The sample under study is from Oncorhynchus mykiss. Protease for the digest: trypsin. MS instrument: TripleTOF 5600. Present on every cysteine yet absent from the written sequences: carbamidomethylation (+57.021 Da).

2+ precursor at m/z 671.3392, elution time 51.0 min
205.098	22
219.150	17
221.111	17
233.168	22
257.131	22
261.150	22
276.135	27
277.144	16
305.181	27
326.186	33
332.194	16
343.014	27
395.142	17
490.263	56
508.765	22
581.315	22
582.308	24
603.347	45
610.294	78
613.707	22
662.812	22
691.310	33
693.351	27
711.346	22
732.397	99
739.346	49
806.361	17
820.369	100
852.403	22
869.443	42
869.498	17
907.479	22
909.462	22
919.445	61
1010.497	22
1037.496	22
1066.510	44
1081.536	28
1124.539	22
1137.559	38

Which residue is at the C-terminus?
Lysine, K.

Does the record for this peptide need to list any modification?
Yes; cyclisation to pyroglutamate on the N-terminus.

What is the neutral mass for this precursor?
Subtract 1.00728 from the m/z and multiply the result by 2: 1340.664 Da.

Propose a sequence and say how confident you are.
#1 [Gln->pyro-Glu]-QLTFHEIGQSAK: 99%

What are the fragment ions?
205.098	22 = unassigned
219.150	17 = unassigned
221.111	17 = unassigned
233.168	22 = unassigned
257.131	22 = unassigned
261.150	22 = unassigned
276.135	27 = unassigned
277.144	16 = unassigned
305.181	27 = y3
326.186	33 = unassigned
332.194	16 = unassigned
343.014	27 = unassigned
395.142	17 = unassigned
490.263	56 = y5
508.765	22 = y9^2
581.315	22 = unassigned
582.308	24 = a5
603.347	45 = y6
610.294	78 = b5
613.707	22 = unassigned
662.812	22 = unassigned
691.310	33 = unassigned
693.351	27 = unassigned
711.346	22 = a6
732.397	99 = y7
739.346	49 = b6
806.361	17 = unassigned
820.369	100 = unassigned
852.403	22 = unassigned
869.443	42 = y8
869.498	17 = unassigned
907.479	22 = unassigned
909.462	22 = b8
919.445	61 = unassigned
1010.497	22 = unassigned
1037.496	22 = b9
1066.510	44 = unassigned
1081.536	28 = unassigned
1124.539	22 = b10
1137.559	38 = unassigned